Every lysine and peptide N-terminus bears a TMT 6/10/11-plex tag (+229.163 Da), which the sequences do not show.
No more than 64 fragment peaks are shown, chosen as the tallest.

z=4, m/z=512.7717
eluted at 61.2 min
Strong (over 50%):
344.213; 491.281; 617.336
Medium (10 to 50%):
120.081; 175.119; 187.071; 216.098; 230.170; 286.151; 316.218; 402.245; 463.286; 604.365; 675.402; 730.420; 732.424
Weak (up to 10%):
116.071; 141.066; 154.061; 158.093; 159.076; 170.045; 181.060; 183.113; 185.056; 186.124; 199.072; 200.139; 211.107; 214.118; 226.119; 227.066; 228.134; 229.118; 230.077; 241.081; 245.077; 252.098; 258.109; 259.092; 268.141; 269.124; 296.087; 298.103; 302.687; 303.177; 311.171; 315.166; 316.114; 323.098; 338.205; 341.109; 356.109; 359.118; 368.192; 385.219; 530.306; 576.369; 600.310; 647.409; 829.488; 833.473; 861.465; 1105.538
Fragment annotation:
120.081: Imm-F
158.093: y1-NH3
159.076: GE-CO internal
175.119: y1
186.124: NV-CO internal
187.071: GE internal
200.139: QV-CO internal
214.118: NV internal
216.098: SQ internal
227.066: ED-H2O internal
228.134: QV internal
230.077: DN internal
230.170: whole tag
241.081: EE-H2O internal
245.077: ED internal
258.109: AGE internal
259.092: EE internal
286.151: y2-NH3
298.103: GEE-H2O internal
303.177: y2
315.166: SQV internal
316.114: GEE internal
316.218: a1
341.109: EDN-H2O internal
344.213: b1
359.118: EDN internal
385.219: y3-NH3
402.245: y3
463.286: a2
491.281: b2
530.306: y4
576.369: a3
600.310: y5-NH3
604.365: b3
617.336: y5
647.409: a4
675.402: b4
730.420: y6
732.424: b5
829.488: y7
833.473: a6
861.465: b6
1105.538: b8
Putative peptide: NFLAGEEDNVISQVQR
Match probability: 0.99
Molecular formula: C85[13C]4H143N24[15N]O30 | Calculated monoisotopic mass: 2047.0537 Da | Error: +1.9 ppm | Share of listed intensity explained: 88% | Backbone bonds with an ion: 14 of 15 | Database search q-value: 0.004 | Measured neutral mass: 2047.058 Da

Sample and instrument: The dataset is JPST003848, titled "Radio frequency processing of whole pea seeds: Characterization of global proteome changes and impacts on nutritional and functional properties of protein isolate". Taxon: Lathyrus oleraceus subsp. oleraceus. Conditions of this sample: material: seed protein isolate. Digestion of the proteins employed trypsin. Acquisition: HCD on Q Exactive.